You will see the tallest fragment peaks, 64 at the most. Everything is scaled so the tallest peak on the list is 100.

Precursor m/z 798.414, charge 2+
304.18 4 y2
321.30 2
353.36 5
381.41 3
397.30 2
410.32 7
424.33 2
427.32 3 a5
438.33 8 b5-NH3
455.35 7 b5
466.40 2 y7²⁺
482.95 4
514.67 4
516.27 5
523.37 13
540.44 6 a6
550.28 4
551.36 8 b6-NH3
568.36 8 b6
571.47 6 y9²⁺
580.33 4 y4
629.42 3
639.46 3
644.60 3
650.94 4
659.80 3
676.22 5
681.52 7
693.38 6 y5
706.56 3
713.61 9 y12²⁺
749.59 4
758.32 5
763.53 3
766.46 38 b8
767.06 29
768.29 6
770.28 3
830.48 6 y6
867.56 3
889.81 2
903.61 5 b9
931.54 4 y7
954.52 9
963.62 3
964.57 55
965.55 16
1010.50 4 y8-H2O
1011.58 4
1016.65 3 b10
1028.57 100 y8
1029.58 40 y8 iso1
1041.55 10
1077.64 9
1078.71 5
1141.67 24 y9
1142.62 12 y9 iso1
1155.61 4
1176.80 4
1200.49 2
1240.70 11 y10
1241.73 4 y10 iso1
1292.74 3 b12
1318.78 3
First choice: GIGQVLPTHLM(ox)EER (prob. 99%)
Modifications: oxidation on M11
Formula: C68H114N20O22S
Matched intensity: 56%
Species: Homo sapiens
Neutral mass: 1594.813 Da
Order not fixed by the main ion series: G1-I2, G3-Q4, M11-E12, E13-R14

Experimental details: Sample organism: Homo sapiens. Sample details: strain: MDA-MB-231; material: cells; extract: avidin pulldown of biotinylated proteins. Proteins were proteolysed with trypsin. Run on LTQ Orbitrap Velos. The fragment scans are low resolution (about ±0.5 m/z).